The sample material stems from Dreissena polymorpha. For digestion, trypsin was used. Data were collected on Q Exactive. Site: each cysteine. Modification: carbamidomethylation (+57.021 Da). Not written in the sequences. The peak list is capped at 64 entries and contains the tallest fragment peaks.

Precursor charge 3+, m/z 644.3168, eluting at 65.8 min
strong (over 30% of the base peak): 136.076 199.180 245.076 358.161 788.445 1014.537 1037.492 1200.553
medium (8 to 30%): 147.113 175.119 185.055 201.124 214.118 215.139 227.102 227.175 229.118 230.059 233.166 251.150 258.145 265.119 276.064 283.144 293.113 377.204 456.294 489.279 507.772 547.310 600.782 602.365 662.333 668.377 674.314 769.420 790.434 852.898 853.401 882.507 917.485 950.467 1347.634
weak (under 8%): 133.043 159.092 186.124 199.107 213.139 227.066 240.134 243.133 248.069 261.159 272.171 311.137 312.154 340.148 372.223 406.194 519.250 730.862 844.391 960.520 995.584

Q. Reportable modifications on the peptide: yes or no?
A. No, none to report.

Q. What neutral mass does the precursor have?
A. In daltons, 1929.929, from (m/z − 1.00728) × 3.

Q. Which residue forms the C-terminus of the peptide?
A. It is lysine (K).

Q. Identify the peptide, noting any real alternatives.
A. LIEDIFYSCKDGLTEK
Estimated confidence: highly likely, 90%

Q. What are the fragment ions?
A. {"147.113": "y1", "377.204": "y3", "547.310": "y5", "662.333": "y6", "790.434": "y7", "950.467": "y8", "1037.492": "y9", "519.250": "y9(2+)", "1200.553": "y10", "600.782": "y10(2+)", "1347.634": "y11", "674.314": "y11(2+)", "730.862": "y12(2+)", "852.898": "y14(2+)", "227.175": "b2", "258.145": "y2-H2O", "844.391": "y14-NH3(2+)", "199.180": "a2", "340.148": "internal IED-H2O", "358.161": "internal IED", "133.043": "immonium C(cam)", "136.076": "immonium Y", "853.401": "y14(2+) iso1"}

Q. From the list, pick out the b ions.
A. b2.

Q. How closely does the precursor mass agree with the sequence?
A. Theoretical m/z = 644.3204, thus error = -5.6 ppm.